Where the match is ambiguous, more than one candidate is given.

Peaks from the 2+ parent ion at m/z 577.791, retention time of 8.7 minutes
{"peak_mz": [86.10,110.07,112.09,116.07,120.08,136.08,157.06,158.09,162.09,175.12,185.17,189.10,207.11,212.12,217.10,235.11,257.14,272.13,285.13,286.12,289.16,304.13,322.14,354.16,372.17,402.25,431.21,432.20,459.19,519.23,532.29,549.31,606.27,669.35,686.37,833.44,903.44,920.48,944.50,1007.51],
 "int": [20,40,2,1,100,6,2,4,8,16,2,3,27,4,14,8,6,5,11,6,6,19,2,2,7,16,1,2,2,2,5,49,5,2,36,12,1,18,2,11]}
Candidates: {"FSSFHFLNR": "99%"}
Modified residues: none
Calculated monoisotopic mass: 1153.5669 Da
Matched intensity: 93%
Backbone bonds with an ion: 8 of 8
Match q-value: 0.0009
Protein match: Scavenger receptor cysteine-rich domain-containing protein DMBT1 (Dmbt1, Q60997)
Residues: 1962-1970
Neutral mass: 1153.567 Da
Ions assigned:
- 86.10: immonium L/I
- 110.07: immonium H
- 112.09: immonium R-NH3
- 120.08: immonium F
- 158.09: y1-NH3
- 175.12: y1
- 207.11: a2
- 217.10: b2-H2O
- 235.11: b2
- 257.14: int FH-CO
- 272.13: y2-NH3
- 285.13: int FH
- 289.16: y2
- 304.13: b3-H2O
- 322.14: b3
- 354.16: int SFH-H2O
- 372.17: int SFH
- 402.25: y3
- 432.20: int FHF
- 459.19: int SSFH
- 519.23: int SFHF
- 532.29: y4-NH3
- 549.31: y4
- 606.27: b5
- 669.35: y5-NH3
- 686.37: y5
- 833.44: y6
- 903.44: y7-NH3
- 920.48: y7
- 1007.51: y8

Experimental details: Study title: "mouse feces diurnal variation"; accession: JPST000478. The sample material stems from Mus musculus. Recorded for this sample: material: feces. Peptides were generated by digestion with trypsin. Spectrometer: Q Exactive.